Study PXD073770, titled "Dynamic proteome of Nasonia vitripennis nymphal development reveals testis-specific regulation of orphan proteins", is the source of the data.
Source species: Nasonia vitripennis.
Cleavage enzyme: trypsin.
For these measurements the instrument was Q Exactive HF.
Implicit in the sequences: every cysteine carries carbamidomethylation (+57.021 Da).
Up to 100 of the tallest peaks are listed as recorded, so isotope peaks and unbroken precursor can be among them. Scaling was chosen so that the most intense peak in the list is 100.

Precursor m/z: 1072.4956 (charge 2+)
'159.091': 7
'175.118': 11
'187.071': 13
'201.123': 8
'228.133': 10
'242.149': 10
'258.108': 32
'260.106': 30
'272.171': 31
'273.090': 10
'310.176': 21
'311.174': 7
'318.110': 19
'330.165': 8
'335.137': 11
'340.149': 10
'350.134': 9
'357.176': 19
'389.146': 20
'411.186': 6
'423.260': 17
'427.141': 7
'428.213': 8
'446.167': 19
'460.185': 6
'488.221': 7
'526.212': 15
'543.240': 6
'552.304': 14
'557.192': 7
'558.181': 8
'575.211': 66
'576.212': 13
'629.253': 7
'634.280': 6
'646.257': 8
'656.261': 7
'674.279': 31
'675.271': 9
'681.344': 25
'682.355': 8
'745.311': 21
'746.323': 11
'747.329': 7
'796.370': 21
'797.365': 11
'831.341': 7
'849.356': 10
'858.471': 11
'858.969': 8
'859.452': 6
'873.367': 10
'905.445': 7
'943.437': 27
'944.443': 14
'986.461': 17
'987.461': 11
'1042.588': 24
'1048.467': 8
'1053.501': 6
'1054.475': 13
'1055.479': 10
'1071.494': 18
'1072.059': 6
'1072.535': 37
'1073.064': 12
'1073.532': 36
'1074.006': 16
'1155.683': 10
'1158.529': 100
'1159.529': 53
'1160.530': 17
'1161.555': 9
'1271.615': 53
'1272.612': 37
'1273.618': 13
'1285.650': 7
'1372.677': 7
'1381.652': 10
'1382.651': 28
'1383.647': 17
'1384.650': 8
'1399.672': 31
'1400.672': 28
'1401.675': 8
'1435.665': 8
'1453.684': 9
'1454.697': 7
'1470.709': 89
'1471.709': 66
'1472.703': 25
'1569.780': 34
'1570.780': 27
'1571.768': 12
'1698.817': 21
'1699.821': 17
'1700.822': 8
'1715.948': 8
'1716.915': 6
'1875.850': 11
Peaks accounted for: y2 (310.176) | y3 (423.260) | y4 (552.304) | y5 (681.344) | y6 (796.370) | y7 (943.437) | y9 (1158.529) | y10 (1271.615) | y11 (1399.672) | y12 (1470.709) | y13 (1569.780) | y14 (1698.817) | b2 (187.071) | b3 (318.110) | b4 (446.167) | b5 (575.211) | b6 (674.279) | b7 (745.311) | b8 (873.367) | b9 (986.461) | y8-NH3 (1054.475) | y11-H2O (1381.652) | y11-NH3 (1382.651) | y12-NH3 (1453.684) | b5-NH3 (558.181) | internal-LS (201.123) | internal-QL (242.149) | internal-QE (258.108) | internal-MQ (260.106) | internal-QEV (357.176) | internal-MQE (389.146) | internal-QEVA (428.213) | internal-AMQE (460.185) | b5 M+1 (576.212) | y7 M+1 (944.443) | b9 M+1 (987.461) | y8-NH3 M+1 (1055.479) | y9 M+1 (1159.529) | y9 M+2 (1160.530) | y10 M+1 (1272.612) | y10 M+2 (1273.618) | y11-NH3 M+1 (1383.647) | y11-NH3 M+2 (1384.650) | y11 M+1 (1400.672) | y11 M+2 (1401.675) | y12-NH3 M+1 (1454.697) | y12 M+1 (1471.709) | y12 M+2 (1472.703) | y13 M+1 (1570.780) | y14 M+1 (1699.821) | y14 M+2 (1700.822)
Leading candidate: DAMQEVAQLSQFDEELYK
Conf.: 99%
Modifications: none
Precursor error: -0.6 ppm
Backbone bonds with an ion: 14 of 17
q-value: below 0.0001
Protein match: serine--tRNA ligase (100114394, A0A7M7G4X7)
Neutral mass: 2142.977 Da
Stretches of unproven order: D1-A2, S10-Q11, Y17-K18